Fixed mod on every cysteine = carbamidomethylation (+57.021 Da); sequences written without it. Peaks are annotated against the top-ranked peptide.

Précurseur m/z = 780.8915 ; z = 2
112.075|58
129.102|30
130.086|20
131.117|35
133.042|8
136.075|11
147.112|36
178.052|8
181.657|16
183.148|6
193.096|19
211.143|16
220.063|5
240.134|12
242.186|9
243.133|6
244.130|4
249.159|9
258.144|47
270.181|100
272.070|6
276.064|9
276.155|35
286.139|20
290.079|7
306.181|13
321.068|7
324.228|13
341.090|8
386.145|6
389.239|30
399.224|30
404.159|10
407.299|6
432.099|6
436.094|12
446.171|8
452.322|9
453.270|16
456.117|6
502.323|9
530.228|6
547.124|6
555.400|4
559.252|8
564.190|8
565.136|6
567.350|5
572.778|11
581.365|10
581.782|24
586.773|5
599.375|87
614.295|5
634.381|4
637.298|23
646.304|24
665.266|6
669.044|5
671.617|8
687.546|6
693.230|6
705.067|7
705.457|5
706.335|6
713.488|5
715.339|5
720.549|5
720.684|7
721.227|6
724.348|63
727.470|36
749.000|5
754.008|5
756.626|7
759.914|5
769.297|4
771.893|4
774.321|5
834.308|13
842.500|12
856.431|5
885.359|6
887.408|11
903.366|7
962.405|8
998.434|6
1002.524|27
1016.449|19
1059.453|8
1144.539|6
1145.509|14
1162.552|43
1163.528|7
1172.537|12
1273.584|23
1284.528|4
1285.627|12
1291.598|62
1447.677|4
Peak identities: 147.112 [y1+ +K]; 276.155 [y2+ +E]; 389.239 [y3+ +L]; 502.323 [y4+ +L]; 599.375 [y5+ +P]; 727.470 [y6+ +K]; 842.500 [y7+ +D]; 1002.524 [y8+ +C]; 1162.552 [y9+ +C]; 581.782 [y9++]; 1291.598 [y10+ +E]; 646.304 [y10++]; 1447.677 [y11+ +K[+27.9949]]; 724.348 [y11++]; 270.181 [b2+ +LK[+27.9949]]; 399.224 [b3+ +E]; 559.252 [b4+ +C]; 834.308 [b6+ +CD]; 962.405 [b7+ +K]; 1059.453 [b8+ +P]; 530.228 [b8++]; 1172.537 [b9+ +L]; 586.773 [b9++]; 1285.627 [b10+ +L]; 129.102 [y1-H2O+]; 130.086 [y1-NH3+]; 258.144 [y2-H2O+]; 581.365 [y5-H2O+]; 1144.539 [y9-H2O+]; 572.778 [y9-H2O++]; 1273.584 [y10-H2O+]; 637.298 [y10-H2O++]; 715.339 [y11-H2O++]; 242.186 [a2+]; 771.893 [precursor-H2O++]; 183.148 [int. PL-CO]; 211.143 [int. PL]; 243.133 [int. LE]; 244.130 [int. DK]; 272.070 [int. EC-H2O]; 276.064 [int. CD]; 286.139 [int. K[+27.9949]E]; 290.079 [int. EC]; 321.068 [int. CC]; 324.228 [int. PLL]; 404.159 [int. CDK]; 436.094 [int. CCD]; 446.171 [int. K[+27.9949]EC]; 452.322 [int. KPLL]; 453.270 [int. PLLE]; 564.190 [int. CCDK]; 565.136 [int. ECCD]; 133.042 [imm C(cam)]
Proposed peptide: LK[+27.9949]ECCDKPLLEK [80%]; alternatively [+27.9949]-LKECCDKPLLEK [10%]
Source protein: Albumin (ALB, P02769)

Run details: The sample material stems from Mus musculus. Experimental condition: material: keratinocytes; genotype: Cre-inducible TurboID-MAP3K1 transgenic. Digestion protease: trypsin. These are HCD spectra acquired on Orbitrap Eclipse.